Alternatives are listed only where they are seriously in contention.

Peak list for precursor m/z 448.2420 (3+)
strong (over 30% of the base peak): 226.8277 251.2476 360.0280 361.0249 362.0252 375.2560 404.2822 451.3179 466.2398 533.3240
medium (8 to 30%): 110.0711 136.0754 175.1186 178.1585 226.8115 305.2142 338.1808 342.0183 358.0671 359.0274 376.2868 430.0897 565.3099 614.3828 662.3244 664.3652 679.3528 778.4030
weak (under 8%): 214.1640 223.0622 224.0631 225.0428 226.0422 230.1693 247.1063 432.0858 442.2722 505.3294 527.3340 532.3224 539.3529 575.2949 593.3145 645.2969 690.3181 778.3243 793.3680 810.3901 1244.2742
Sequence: (+304.21)-VEMNVQYR (99%)
Mods: a TMTpro tag on the N-terminus
Calculated mass: 1341.7036 Da
Share of listed intensity explained: 35%
Backbone bonds with an ion: 7 of 7
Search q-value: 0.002
Measured neutral mass: 1341.704 Da
Stretches of unproven order: none
Assignments: 533.3240 [b2]; 404.2822 [b1]; 466.2398 [y3]; 305.2142 [whole tag]; 679.3528 [y5]; 338.1808 [y2]; 565.3099 [y4]; 664.3652 [b3]; 778.4030 [b4]; 662.3244 [y5-NH3]; 136.0754 [Imm-Y]; 175.1186 [y1]; 376.2868 [a1]; 793.3680 [y6-NH3]; 505.3294 [a2]; 810.3901 [y6]

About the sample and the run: Enzyme used for proteolysis: trypsin. The instrument was Orbitrap Fusion Lumos.